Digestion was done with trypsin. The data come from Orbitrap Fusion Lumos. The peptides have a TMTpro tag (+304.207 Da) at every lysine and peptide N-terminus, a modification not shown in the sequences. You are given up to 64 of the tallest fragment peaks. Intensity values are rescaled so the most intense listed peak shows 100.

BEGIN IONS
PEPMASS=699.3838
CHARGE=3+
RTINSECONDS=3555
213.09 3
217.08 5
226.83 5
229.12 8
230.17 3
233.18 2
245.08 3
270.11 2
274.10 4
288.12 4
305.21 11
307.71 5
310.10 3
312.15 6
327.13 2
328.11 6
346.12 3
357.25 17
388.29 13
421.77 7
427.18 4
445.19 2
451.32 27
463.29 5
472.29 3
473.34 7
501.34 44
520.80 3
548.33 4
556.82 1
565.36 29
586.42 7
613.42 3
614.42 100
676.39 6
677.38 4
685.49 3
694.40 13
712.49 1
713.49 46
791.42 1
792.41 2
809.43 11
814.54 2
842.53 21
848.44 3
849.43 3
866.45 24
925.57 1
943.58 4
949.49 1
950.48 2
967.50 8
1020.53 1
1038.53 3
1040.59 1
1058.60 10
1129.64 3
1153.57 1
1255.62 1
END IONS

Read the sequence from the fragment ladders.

Charge 3+ and m/z 699.3838 put the neutral mass of the precursor at 2095.130 Da.

The y series goes from the C-terminus, and its starting value is water plus a proton (19.018):
y1 451.32: +432.30 = K(+304.21)
y2 565.36: +114.04 = N
y3 694.40: +129.04 = E
y4 809.43: +115.03 = D
y5 866.45: +57.02 = G
y6 967.50: +101.05 = T
y7 1038.53: +71.03 = A
y8 1153.57: +115.04 = D
The gap from the last y ion to the whole peptide (MH+) is 942.57, which corresponds to a gap, not read here

b-ion series, N-terminus onward, starting at 1.007 (a proton):
b2 501.34: +500.33 = a gap (could be P + V, after taking off the terminal +304.21, in either order)
b3 614.42: +113.08 = L/I
b4 713.49: +99.07 = V
b5 842.53: +129.04 = E
b6 943.58: +101.05 = T
b7 1058.60: +115.02 = D
b8 1129.64: +71.04 = A

So far the sequence reads <500.33>LVETDATGDENK, with masses in place of the unread parts. Mass does not tell L from I, so L stands for either.

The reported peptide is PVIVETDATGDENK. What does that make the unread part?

The gap of 500.33 is [+304.2071]-PV, calculated 500.328.
The whole peptide comes to 2095.129 Da, against 2095.130 measured.

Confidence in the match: very strong, 99%
Matched peaks: TD internal = 217.08, VE internal = 229.12, DE internal = 245.08, TDA-H2O internal = 270.11, TGD internal = 274.10, TDA internal = 288.12, cleaved tag = 305.21, ETD-H2O internal = 328.11, ETD internal = 346.12, VETD internal = 445.19, y1 = 451.32, a2 = 473.34, b2 = 501.34, y2-NH3 = 548.33, y2 = 565.36, a3 = 586.42, b3 = 614.42, y3-H2O = 676.39, y3-NH3 = 677.38, a4 = 685.49, y3 = 694.40, b4 = 713.49, y4-H2O = 791.42, y4-NH3 = 792.41, y4 = 809.43, a5 = 814.54, b5 = 842.53, y5-H2O = 848.44, y5-NH3 = 849.43, y5 = 866.45, b6-H2O = 925.57, b6 = 943.58, y6-H2O = 949.49, y6-NH3 = 950.48, y6 = 967.50, y7-H2O = 1020.53, y7 = 1038.53, b7-H2O = 1040.59, b7 = 1058.60, b8 = 1129.64, y8 = 1153.57